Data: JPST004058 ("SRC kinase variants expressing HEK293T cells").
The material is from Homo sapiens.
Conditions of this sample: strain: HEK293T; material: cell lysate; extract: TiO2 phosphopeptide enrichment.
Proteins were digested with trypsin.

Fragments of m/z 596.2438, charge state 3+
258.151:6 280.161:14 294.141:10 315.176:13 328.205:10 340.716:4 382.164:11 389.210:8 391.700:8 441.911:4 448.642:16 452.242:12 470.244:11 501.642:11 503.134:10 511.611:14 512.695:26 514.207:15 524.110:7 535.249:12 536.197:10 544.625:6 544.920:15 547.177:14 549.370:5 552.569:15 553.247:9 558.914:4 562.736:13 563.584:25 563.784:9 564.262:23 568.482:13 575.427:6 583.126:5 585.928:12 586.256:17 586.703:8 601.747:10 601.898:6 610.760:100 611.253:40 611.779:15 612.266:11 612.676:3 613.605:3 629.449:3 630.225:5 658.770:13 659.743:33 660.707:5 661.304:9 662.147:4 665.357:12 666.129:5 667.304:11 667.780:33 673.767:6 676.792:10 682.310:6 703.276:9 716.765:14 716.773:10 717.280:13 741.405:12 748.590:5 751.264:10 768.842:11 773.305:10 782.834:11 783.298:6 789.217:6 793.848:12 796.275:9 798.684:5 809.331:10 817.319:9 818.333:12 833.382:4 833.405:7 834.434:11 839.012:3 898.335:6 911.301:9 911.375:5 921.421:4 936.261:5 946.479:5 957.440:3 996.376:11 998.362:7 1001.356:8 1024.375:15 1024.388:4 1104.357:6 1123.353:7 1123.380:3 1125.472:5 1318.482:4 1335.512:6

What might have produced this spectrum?
- GPSLNPVLDY(+79.97)DHGS(+79.97)R (confident)

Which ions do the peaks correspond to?
y4 (536.197) | y10 (1318.482) | y10++ (659.743) | y11++ (716.765) | y12++ (773.305) | b7 (665.357) | y5-H3PO4 (553.247) | y6-H3PO4 (796.275) | y7-H3PO4 (911.301) | y8-H3PO4 (1024.388) | y8-H2O (1104.357) | y8-H3PO4++ (512.695) | y10-H3PO4++ (610.760) | y11-H3PO4++ (667.780) | prec-H3PO4+++ (563.584)

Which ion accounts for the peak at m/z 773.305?
mz=773.305; ion=y12++; description=the last 12 residues (LNPVLDYDHGSR), charge 2+